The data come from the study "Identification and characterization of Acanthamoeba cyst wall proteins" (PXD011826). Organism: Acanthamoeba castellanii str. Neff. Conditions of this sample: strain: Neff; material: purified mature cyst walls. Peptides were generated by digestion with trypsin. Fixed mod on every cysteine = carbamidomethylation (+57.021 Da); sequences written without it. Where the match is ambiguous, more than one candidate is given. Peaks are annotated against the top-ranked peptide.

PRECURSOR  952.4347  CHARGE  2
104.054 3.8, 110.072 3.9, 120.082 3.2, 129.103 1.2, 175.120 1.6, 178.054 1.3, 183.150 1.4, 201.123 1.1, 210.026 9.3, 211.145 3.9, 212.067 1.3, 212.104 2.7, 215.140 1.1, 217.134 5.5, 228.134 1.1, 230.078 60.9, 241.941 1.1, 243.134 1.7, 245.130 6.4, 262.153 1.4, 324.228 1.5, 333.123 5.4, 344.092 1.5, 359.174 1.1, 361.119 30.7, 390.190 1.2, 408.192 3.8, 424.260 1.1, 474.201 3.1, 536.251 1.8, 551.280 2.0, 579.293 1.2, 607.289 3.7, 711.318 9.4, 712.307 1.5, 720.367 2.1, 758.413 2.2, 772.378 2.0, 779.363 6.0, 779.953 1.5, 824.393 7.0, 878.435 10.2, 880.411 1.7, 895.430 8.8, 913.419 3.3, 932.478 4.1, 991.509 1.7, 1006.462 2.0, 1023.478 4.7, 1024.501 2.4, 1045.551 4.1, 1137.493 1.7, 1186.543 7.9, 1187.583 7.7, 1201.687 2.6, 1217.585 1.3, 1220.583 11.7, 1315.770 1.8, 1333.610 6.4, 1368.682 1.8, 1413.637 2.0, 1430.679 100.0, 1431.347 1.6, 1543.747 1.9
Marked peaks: immonium M at 104.054, immonium F at 120.082, y1-H2O at 129.103, internal-LP-CO at 183.150, internal-LP at 211.145, b2-H2O at 212.067, internal-ML-CO at 217.134, b2 at 230.078, internal-ML at 245.130, a3 at 333.123, b3-NH3 at 344.092, internal-NML at 359.174, b3 at 361.119, internal-PFY at 408.192, b4 at 474.201, internal-PFYQ at 536.251, y4 at 551.280, y5 at 711.318, internal-PFYQAL at 720.367, y12++ at 772.378, y6 at 824.393, y7 at 895.430, y8-NH3 at 1006.462, y8 at 1023.478, y9 at 1186.543, y10 at 1333.610, y11-NH3 at 1413.637, y11 at 1430.679, y12 at 1543.747
Leading candidate: DNMLPFYQALCEQFK
P(correct): 0.90
PTMs: only the fixed ones | Explained intensity: 74% | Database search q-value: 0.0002 | Protein match: Proteasome (Prosome, macropain) 26S subunit, nonATPase, 6, putative (ACA1_291480, L8HJG4) | Protein positions: 54-68 | Order taken from the database: D1-N2, E12-K15